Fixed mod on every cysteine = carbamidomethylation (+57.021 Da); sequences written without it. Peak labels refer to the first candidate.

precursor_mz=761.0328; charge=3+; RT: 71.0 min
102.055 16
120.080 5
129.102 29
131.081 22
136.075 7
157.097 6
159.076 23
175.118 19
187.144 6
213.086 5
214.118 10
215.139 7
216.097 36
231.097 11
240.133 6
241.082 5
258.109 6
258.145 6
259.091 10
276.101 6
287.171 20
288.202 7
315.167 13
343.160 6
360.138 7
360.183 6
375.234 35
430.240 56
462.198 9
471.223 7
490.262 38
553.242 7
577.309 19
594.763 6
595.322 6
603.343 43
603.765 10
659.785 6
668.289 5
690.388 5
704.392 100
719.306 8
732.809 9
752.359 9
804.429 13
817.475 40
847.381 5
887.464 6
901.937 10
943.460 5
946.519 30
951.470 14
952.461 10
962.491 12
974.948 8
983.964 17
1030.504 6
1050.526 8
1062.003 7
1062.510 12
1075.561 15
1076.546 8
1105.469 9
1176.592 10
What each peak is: 175.118 (y1); 288.202 (y2); 375.234 (y3); 490.262 (y4); 603.343 (y5); 704.392 (y6); 817.475 (y7); 946.519 (y8); 1075.561 (y9); 1176.592 (y10); 983.964 (y16++); 1062.003 (y18++); 159.076 (b2); 216.097 (b3); 315.167 (b4); 462.198 (b5); 719.306 (b7); 1105.469 (b10); 553.242 (b10++); 603.765 (b11++); 668.289 (b12++); 732.809 (b13++); 901.937 (y15-NH3++); 974.948 (y16-H2O++); 594.763 (b11-H2O++); 131.081 (a2); 287.171 (a4); 129.102 (internal GV-CO); 157.097 (internal GV); 187.144 (internal LT-CO); 213.086 (internal ET-H2O); 215.139 (internal LT); 231.097 (internal ET); 240.133 (internal EK-H2O); 241.082 (internal EE-H2O); 258.109 (internal QE); 258.145 (internal EK); 259.091 (internal EE); 276.101 (internal M[Oxidation]Q); 360.138 (internal EET); 102.055 (Imm-E); 1062.510 (y18++ 13C)
Shortlist:
1. SAGVM[Oxidation]QEKEETEELTLDSIR: 0.99
Molecular formula: C93H157N25O39S | Calculated monoisotopic mass: 2280.0791 Da | Mass error: -1.1 ppm | Matched intensity: 75% | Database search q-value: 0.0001 | Protein's organism: Marchantia polymorpha | Observed mass: 2280.077 Da | Residues the ladder does not order: S1-A2, Q6-E7, K8-E10
Further peaks fit a co-eluting peptide: VNEQVM[Oxidation]NLFPSAR [z=2] - 214.118 (b2); 343.160 (b3); 430.240 (y4); 577.309 (y5); 690.388 (y6); 804.429 (y7); 951.470 (y8)

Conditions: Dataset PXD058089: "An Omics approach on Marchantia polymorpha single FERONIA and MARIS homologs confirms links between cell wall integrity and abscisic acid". Taxon: Marchantia polymorpha. Cleavage enzyme: trypsin. The spectra come from Q Exactive Plus, and fragmentation was by HCD.